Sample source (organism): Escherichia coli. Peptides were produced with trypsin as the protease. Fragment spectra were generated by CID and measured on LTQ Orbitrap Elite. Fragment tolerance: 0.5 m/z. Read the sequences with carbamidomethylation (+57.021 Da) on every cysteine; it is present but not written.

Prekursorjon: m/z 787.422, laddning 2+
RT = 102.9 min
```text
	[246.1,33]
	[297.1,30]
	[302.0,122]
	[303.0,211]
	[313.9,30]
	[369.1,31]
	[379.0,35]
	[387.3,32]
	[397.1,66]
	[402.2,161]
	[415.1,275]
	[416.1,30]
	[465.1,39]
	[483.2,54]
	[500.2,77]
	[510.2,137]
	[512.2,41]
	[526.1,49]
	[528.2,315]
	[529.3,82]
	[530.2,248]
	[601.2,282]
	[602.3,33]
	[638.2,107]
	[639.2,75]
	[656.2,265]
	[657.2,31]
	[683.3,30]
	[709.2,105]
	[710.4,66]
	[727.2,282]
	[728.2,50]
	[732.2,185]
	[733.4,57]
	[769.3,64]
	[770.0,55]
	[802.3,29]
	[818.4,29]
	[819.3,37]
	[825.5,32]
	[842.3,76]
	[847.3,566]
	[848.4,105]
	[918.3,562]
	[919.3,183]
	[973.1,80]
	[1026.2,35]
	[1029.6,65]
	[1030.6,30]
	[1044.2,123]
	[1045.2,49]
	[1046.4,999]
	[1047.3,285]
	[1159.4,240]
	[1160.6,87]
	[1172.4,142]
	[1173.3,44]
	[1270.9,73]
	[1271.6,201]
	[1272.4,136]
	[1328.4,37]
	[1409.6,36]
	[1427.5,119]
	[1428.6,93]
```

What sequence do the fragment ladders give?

Precursor neutral mass is 1572.829 Da (m/z 787.422, charge state 2+).

y ions, from the C-terminus, starting at water plus a proton (19.018):
y2 246.1: +227.1 = maybe A + R, or K/Q + V, or L/I + N; order not shown
y3 303.0: +56.9 = G
y4 402.2: +99.2 = V
y5 530.2: +128.0 = K/Q
y6 601.2: +71.0 = A
y7 732.2: +131.0 = M
y8 847.3: +115.1 = D
y9 918.3: +71.0 = A
y10 1046.4: +128.1 = K/Q
y11 1159.4: +113.0 = L/I
Between the last y ion and the whole peptide (MH+): 414.4 = unidentified residues

b series, read from the N-terminus, beginning at a proton (1.007):
b? 302.0: +301.0 = maybe D + W; order not shown
b? 415.1: +113.1 = L/I
b? 528.2: +113.1 = L/I
b? 656.2: +128.0 = K/Q
b? 727.2: +71.0 = A
b? 842.3: +115.1 = D
b? 1172.4: +330.1 = unidentified residues
b? 1271.6: +99.2 = V
b? 1328.4: +56.8 = G
b? 1427.5: +99.1 = V
MH+ less water exceeds the last b ion by 128.3, corresponding to K/Q

These singly charged ions give only part of the sequence: [gap 301.0]LL(K/Q)ADMA(K/Q)VGV(K/Q). L stands for leucine or isoleucine, which have the same mass.

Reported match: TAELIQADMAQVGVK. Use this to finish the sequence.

TAE accounts for the 301.0 gap (calc. 301.127).
Total: 1572.818 Da calculated, 1572.829 Da from the precursor.

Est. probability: 0.99
Peak labels: y10 = 1046.4; y8 = 847.3; y9 = 918.3; b5 = 528.2; y10 13C = 1047.3; y6 = 601.2; b7 = 727.2; b4 = 415.1; b6 = 656.2; y5 = 530.2; y11 = 1159.4; y3 = 303.0; b12 = 1271.6; y7 = 732.2; y9 13C = 919.3; y4 = 402.2; b11 = 1172.4; b5-18 = 510.2; b12 13C = 1272.4; b3 = 302.0; b14 = 1427.5; b6-18 = 638.2; y8 13C = 848.4; b7-18 = 709.2; b14 13C = 1428.6; y11 13C = 1160.6; b5 13C = 529.3; a5 = 500.2; b8 = 842.3; b4-18 = 397.1; y7 13C = 733.4; b7 13C = 728.2; b11 13C = 1173.3; y5-18 = 512.2; b13 = 1328.4; b14-18 = 1409.6; y2 = 246.1; y6 13C = 602.3; b6 13C = 657.2; b4 13C = 416.1